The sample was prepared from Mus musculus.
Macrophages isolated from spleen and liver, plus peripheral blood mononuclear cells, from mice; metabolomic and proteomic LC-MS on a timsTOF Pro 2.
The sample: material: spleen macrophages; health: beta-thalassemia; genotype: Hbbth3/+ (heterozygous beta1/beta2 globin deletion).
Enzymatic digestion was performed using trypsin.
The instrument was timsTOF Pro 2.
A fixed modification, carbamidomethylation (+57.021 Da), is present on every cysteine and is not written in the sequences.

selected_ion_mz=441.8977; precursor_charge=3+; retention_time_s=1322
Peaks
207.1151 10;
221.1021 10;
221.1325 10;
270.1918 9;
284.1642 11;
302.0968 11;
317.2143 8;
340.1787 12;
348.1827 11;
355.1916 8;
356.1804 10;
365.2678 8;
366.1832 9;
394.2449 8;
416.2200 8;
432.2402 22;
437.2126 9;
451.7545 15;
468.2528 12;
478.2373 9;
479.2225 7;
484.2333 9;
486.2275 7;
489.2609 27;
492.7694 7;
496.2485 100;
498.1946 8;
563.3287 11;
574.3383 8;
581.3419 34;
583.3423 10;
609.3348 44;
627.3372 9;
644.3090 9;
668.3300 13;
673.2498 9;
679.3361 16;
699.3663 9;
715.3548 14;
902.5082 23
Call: (pyro)-EDLRLPEGDLGK
Confidence in the match: 70%
Other possibilities: anything else (30%)
Observed mass: 1322.671 Da
Identified fragments:
- b4, 496.2485
- b5, 609.3348
- y5, 489.2609
- y4, 432.2402
- y7, 715.3548
- a4, 468.2528
- internal-EGD, 302.0968
- b4-H2O, 478.2373
- internal-LR, 270.1918
- y3, 317.2143
- b4-NH3, 479.2225
- y9^2, 492.7694